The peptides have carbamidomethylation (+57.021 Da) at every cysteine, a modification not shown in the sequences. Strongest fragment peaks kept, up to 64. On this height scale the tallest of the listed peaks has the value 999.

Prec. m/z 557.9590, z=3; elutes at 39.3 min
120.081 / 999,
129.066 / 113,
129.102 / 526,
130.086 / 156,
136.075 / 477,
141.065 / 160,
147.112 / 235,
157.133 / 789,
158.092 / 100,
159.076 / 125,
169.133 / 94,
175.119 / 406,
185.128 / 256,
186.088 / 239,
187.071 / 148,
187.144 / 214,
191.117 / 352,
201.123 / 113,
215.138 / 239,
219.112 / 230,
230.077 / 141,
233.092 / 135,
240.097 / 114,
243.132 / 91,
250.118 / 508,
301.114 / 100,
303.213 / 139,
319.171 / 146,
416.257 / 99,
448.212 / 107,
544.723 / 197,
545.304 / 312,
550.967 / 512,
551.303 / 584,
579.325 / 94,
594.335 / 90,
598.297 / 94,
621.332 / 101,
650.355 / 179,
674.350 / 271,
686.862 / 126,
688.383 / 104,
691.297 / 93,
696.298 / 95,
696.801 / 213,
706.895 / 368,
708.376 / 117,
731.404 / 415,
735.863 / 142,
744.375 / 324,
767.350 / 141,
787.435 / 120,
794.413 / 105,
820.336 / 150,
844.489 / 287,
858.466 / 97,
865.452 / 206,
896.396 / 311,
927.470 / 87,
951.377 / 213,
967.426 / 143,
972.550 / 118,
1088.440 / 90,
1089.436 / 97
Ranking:
1) ALDNANTQLGEIEKR, 99%
Modifications: none; Monoisotopic mass: 1670.8588 Da; Precursor error: -2.1 ppm; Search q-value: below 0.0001; Protein match: Structural maintenance of chromosomes protein (100117835, A0A7M6UNJ2); Protein positions: 857-871; Taxon: Nasonia vitripennis; Order not fixed by the main ion series: A1-L2, N4-T7, G10-E13
Identified fragments: 175.119 y1 | 303.213 y2 | 731.404 y6 | 844.489 y7 | 972.550 y8 | 686.862 y12^2+ | 744.375 y13^2+ | 185.128 b2 | 158.092 y1-NH3 | 621.332 y11-NH3^2+ | 735.863 y13-NH3^2+ | 157.133 a2 | 301.114 int. DNA
Another precursor seems to contribute: NYGFVHMENEESGR (3+, m/z 556.91): 319.171 y3 | 448.212 y4 | 691.297 y6 | 951.377 y8 | 1088.440 y9

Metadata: Species sampled: Nasonia vitripennis. enzyme=trypsin. Which instrument? Q Exactive HF.